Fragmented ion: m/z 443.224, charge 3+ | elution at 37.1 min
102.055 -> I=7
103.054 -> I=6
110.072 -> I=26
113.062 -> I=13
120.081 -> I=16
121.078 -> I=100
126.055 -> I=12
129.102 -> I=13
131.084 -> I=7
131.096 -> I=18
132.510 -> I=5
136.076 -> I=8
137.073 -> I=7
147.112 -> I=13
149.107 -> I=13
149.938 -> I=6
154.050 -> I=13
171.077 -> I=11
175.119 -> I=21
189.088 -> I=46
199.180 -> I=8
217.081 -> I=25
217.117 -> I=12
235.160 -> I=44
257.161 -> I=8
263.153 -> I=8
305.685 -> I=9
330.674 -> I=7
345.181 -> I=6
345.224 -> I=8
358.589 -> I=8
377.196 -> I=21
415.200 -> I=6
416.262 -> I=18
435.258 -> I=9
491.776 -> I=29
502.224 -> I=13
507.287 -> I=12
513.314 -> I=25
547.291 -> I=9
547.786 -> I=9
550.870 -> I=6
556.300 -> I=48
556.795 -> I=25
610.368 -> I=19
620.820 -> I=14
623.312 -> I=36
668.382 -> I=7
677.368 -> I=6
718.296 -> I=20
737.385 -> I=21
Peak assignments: 102.055 = imm(E); 175.119 = y_1; 189.088 = a_2; 217.081 = b_2; 257.161 = y_5(2+); 305.685 = y_6(2+); 345.224 = y_3; 416.262 = y_4; 491.776 = y_9(2+); 502.224 = int ETRD; 513.314 = y_5; 547.291 = y_10-H2O(2+); 547.786 = y_10-NH3(2+); 556.300 = y_10(2+); 610.368 = y_6; 620.820 = y_11(2+); 718.296 = b_6
Candidate: SEETRDPPAAVR, very strong
Modifications: none; Theoretical neutral mass: 1326.6528 Da; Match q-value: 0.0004; Neutral mass: 1326.650 Da; Order taken from the database: T4-D6, A10-V11

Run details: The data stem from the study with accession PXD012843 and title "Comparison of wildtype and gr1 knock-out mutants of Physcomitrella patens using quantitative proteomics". Source organism: Physcomitrium patens. 15N metabolic labelling of protonema, mill homogenisation, SDS extraction, FASP tryptic digestion; nanoLC C18 50 cm gradient on Q Exactive Plus, positive mode, top-12 HCD data-dependent acquisition. Conditions of this sample: material: protonema; treatment: low light; mixed genotypes: wild type background (plastid roGFP2 sensor line) and gr1 knockout. Protein digestion was performed with trypsin. Peptides were fragmented with HCD.